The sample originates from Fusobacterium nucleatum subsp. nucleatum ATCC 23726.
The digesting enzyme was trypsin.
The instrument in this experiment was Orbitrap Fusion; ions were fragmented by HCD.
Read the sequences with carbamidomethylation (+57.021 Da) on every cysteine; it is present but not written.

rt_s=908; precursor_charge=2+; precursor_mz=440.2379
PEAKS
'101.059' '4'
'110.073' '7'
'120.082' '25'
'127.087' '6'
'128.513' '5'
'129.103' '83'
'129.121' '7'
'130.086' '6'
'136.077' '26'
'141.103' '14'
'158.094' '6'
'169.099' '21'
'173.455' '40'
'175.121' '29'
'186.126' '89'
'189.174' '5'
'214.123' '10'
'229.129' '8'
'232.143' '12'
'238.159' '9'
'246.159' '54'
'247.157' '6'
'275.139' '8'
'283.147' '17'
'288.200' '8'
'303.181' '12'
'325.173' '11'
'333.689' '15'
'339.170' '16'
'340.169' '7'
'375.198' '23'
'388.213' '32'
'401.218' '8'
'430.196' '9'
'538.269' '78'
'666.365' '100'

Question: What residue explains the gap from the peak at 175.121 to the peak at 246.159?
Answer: The spacing comes out at 71.038. That corresponds to alanine (A), residue mass 71.037.

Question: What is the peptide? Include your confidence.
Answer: NVKYEAR (secure, 99%)

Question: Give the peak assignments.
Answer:
175.12 → y1
246.16 → y2
538.27 → y4
666.37 → y5
333.69 → y5++
214.12 → b2
158.09 → y1-NH3
229.13 → y2-NH3
325.17 → y5-NH3++
186.13 → a2
136.08 → Imm-Y